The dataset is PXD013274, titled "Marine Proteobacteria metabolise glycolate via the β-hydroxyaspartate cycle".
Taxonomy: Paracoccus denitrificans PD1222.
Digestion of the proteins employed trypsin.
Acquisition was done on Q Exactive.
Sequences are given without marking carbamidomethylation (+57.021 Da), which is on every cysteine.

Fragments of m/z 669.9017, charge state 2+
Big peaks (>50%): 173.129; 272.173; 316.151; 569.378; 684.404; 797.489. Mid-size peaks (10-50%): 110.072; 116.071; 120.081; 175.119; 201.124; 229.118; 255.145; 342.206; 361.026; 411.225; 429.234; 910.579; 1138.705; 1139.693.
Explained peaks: y(1) = 175.119 | y(2) = 272.173 | y(5) = 569.378 | y(6) = 684.404 | y(7) = 797.489 | y(8) = 910.579 | b(2) = 201.124 | b(3) = 316.151 | b(4) = 429.234 | y(2)-NH3 = 255.145 | b(4)-H2O = 411.225 | a(2) = 173.129 | int. LD = 229.118 | int. LDL = 342.206
Assignment: SLDLLLDALIPR (0.99)
Modifications: none
Monoisotopic mass: 1337.7919 Da
Precursor error: -2.2 ppm
Share of listed intensity explained: 87%
Bond coverage: 8 of 11
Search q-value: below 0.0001
Order not fixed by the main ion series: S1-L2, A8-I10